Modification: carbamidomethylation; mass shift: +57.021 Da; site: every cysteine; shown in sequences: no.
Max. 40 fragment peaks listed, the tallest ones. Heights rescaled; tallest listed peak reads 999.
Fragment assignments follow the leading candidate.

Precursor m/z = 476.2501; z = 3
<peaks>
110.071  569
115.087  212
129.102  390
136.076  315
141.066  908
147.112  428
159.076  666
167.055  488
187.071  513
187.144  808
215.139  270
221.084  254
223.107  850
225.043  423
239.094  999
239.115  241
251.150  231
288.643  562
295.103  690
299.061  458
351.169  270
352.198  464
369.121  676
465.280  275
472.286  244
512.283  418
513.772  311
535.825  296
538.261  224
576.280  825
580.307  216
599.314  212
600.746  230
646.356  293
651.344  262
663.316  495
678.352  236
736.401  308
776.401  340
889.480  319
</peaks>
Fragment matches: 147.112 [y1 +K]; 351.169 [y3 +M(+15.99)G]; 576.280 [y5 +PQ]; 288.643 [y5²⁺]; 663.316 [y6 +S]; 776.401 [y7 +L]; 889.480 [y8 +L]; 513.772 [y9²⁺ +H]; 678.352 [y12²⁺ +DLT]; 187.071 [b2 +AD]; 538.261 [b5 +LTH]; 651.344 [b6 +L]; 129.102 [y1-H2O]; 512.283 [y5-CH4SO]; 599.314 [y6-CH4SO]; 646.356 [y12-CH4SO²⁺]; 159.076 [a2]; 352.198 [internal-LTH]; 465.280 [internal-LTHL]; 110.071 [Imm-H]
Proposed peptide: ADLTHLLSPQM(+15.99)GK
Assignment confidence: 0.99
Modifications: oxidation on M11
Theoretical neutral mass: 1425.7286 Da
Protein's organism: Homo sapiens
Residues whose order the peaks leave open: L3-T4, P9-Q10, M11-G12

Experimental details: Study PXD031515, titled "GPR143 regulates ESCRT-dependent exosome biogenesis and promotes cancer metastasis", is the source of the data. Organism of origin: Homo sapiens. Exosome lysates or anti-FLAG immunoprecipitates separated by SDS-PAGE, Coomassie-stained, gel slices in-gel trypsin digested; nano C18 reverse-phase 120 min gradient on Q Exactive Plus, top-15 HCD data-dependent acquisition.